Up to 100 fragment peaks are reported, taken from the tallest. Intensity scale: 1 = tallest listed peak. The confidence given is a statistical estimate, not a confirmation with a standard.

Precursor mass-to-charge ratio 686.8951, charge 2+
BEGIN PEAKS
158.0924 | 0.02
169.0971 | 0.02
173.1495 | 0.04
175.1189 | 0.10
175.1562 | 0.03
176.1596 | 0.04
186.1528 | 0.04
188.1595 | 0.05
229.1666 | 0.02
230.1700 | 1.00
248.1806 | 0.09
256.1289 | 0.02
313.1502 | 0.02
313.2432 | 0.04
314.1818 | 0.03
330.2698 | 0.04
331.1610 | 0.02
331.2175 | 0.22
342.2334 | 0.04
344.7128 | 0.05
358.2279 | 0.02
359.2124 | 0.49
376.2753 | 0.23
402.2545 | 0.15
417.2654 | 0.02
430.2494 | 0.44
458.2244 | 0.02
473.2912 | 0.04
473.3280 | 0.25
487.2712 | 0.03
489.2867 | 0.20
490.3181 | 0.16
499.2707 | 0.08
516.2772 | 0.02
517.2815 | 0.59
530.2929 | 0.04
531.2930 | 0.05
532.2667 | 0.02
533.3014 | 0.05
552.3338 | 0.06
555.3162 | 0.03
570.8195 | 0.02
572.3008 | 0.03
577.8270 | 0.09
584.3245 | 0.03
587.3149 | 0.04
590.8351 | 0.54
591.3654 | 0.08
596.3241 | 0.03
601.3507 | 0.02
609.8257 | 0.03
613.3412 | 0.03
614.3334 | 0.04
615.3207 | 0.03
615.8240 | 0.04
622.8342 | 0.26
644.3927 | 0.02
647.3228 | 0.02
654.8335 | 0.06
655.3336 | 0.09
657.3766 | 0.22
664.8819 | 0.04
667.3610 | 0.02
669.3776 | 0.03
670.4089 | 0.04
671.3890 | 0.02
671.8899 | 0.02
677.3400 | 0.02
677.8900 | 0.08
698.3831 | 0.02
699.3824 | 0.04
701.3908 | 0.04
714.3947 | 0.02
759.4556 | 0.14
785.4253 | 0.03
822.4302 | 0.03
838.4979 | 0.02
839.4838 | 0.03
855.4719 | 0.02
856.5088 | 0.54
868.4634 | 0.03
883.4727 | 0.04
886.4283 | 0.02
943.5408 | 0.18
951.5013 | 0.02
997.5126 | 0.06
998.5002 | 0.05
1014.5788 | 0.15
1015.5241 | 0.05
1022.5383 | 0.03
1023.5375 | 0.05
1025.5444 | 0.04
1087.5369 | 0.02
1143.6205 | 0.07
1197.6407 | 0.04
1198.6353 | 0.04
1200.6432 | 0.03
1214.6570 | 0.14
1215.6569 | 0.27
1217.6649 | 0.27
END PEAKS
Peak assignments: 376.28 y1 +K[TMT6plex], 490.32 y2 +N, 591.37 y3 +T, 344.71 y4++ +P, 759.46 y5 +A, 856.51 y6 +P, 943.54 y7 +S, 1014.58 y8 +A, 359.21 b1 +[TMT6plex]-E, 430.25 b2 +A, 517.28 b3 +S, 614.33 b4 +P, 883.47 b7 +APT, 997.51 b8 +N, 473.29 y2-NH3, 670.41 y4-H2O, 671.39 y4-NH3, 838.50 y6-H2O, 839.48 y6-NH3, 499.27 b3-H2O, 596.32 b4-H2O, 667.36 b5-H2O, 331.22 a1, 402.25 a2, 489.29 a3, 855.47 a7, 677.89 parent-H2O++, 169.10 int. PA, 256.13 int. ASP, 313.15 int. PTN, 230.17 tag ion
Assignment: [TMT6plex]-EASPAPTNK[TMT6plex]
Match confidence: 99%
PTMs: a TMT 6/10/11-plex tag on the N-terminus and a TMT 6/10/11-plex tag on K9 | Monoisotopic mass: 1371.7764 Da | Explained intensity: 55% | Bond coverage: 8 of 8 | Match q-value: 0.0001 | From protein: Short stop, isoform H (shot, A1Z9J3) | Protein's organism: Drosophila melanogaster | Precursor neutral mass: 1371.776 Da

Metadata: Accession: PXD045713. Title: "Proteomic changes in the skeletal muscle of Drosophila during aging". Material from Drosophila melanogaster was analysed. The sample: run type: fraction series; strain: w1118; material: thorax (skeletal muscle), male; mixed conditions: age 1 week and 8 weeks; fraction: 6. Digest: trypsin. Spectra from Orbitrap Fusion, fragmentation method HCD.